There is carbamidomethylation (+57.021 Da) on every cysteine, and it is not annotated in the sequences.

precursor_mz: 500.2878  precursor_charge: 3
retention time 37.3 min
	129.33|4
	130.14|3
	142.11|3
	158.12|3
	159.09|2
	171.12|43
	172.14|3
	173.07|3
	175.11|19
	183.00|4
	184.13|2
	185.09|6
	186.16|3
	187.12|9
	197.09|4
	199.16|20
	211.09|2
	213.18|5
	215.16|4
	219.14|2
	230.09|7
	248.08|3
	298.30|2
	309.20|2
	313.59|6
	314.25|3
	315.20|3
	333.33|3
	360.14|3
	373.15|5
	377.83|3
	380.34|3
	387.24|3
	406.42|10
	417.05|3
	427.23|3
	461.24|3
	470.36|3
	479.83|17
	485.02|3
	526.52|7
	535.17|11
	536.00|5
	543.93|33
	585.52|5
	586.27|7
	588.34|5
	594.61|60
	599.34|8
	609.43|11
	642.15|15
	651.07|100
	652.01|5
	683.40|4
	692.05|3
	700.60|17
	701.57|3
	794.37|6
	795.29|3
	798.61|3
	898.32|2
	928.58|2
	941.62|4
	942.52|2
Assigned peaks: 175.11 (y1), 187.12 (y3^2+), 377.83 (y6^2+), 406.42 (y7^2+), 479.83 (y8^2+), 543.93 (y9^2+), 594.61 (y10^2+), 651.07 (y11^2+), 700.60 (y12^2+), 199.16 (b2), 609.43 (y5-NH3), 171.12 (a2), 535.17 (y9-H2O^2+ or y9-NH3^2+), 642.15 (y11-H2O^2+ or y11-NH3^2+)
Possible identities:
1. VVLTQFGQPRPTR (high)
Modified residues: none
Formula: C67H111N21O18
Error: -0.0 ppm
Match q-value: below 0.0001
Source protein: Aminotransferase class-III (MSMEG_5211, A0R2R8)
Order taken from the database: Q8-R10, P11-T12

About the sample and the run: This sample is of Mycolicibacterium smegmatis origin. The peptides result from digestion with trypsin. Data acquired on Orbitrap Fusion. Fragment masses are of low resolution, good to about 0.5 m/z.